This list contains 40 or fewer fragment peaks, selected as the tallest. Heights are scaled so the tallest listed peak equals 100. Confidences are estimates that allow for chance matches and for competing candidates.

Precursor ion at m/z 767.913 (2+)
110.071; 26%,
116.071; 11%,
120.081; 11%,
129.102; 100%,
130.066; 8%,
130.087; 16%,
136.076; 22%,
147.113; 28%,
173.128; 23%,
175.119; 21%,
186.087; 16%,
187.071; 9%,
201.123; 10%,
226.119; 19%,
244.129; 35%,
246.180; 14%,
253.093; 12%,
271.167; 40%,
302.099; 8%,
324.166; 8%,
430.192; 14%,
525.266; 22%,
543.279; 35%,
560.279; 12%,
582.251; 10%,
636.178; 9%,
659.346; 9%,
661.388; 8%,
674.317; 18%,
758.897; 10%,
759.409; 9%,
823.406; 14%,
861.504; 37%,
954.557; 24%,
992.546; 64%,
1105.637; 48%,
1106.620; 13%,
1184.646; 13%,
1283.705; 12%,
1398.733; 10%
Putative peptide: DADKLMSLQSSLVK (high)
Chemical formula: C65H115N17O23S | Calculated monoisotopic mass: 1533.8072 Da | Observed mass: 1533.811 Da | Order not shown by the fragments: D1-A2, S7-L8, Q9-L12
Explained peaks:
129.10  y1-H2O+
992.55  y9+
1105.64  y10+
861.50  y8+
244.13  internal-DK
543.28  b5+
147.11  y1+
173.13  internal-SL-CO
525.27  b5-H2O+
674.32  b6+
130.09  y1-NH3+
246.18  y2+
430.19  b4+
758.90  precursor-H2O++
201.12  internal-SL
187.07  b2+
302.10  b3+
661.39  y6+

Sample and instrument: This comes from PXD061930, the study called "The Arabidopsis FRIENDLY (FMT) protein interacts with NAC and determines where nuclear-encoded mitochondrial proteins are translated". Sample from Arabidopsis thaliana. Conditions of this sample: material: seedlings; time: 8 days growth, 6 h biotin labelling; medium: liquid medium; extract: streptavidin-purified biotinylated proteins, on-bead trypsin digest. Proteolysis: trypsin. Source instrument: Q Exactive Plus.